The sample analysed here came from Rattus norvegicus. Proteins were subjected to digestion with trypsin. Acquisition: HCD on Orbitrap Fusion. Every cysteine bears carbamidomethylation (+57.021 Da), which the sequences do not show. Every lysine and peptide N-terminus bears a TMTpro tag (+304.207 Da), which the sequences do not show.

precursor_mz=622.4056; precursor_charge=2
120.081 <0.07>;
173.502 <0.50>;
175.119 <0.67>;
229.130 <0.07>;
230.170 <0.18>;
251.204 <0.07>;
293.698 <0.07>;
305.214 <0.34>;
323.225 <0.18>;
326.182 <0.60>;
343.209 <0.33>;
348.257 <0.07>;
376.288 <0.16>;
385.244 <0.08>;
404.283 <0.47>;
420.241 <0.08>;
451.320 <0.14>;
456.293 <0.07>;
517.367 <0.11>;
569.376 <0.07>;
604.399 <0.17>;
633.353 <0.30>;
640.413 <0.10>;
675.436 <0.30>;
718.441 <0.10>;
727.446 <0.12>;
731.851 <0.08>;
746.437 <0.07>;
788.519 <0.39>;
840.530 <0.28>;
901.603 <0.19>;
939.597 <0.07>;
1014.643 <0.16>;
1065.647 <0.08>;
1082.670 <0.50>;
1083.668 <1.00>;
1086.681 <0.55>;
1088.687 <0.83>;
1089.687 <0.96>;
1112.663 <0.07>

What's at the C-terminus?
Arginine, written R.

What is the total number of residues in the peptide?
9 residues in total.

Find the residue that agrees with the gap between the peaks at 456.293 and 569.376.
A difference of 113.083 is observed; it matches leucine or isoleucine (L/I), residue mass 113.084.

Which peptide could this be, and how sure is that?
  VLSALLPAR, firm, 99%

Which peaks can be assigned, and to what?
175.119 (y1+) | 326.182 (y3-NH3+) | 404.283 (b1+) | 788.519 (b5+) | 305.214 (cleaved tag) | 343.209 (y3+) | 675.436 (b4+) | 840.530 (y8+) | 901.603 (b6+) | 604.399 (b3+) | 376.288 (a1+) | 727.446 (y7+) | 517.367 (b2+) | 640.413 (y6+) | 385.244 (internal LSAL) | 456.293 (y4+) | 569.376 (y5+) | 229.130 (y2-NH3+)

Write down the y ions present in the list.
y1, y3, y4, y5, y6, y7 and y8.

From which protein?
1-acylglycerol-3-phosphate O-acyltransferase 5 (Agpat5, A0ABK0M2Y8), residues 37 to 45.

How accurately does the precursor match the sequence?
The m/z should be 622.4065 in theory, so the error is -1.4 ppm.

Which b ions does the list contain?
b1, b2, b3, b4, b5 and b6.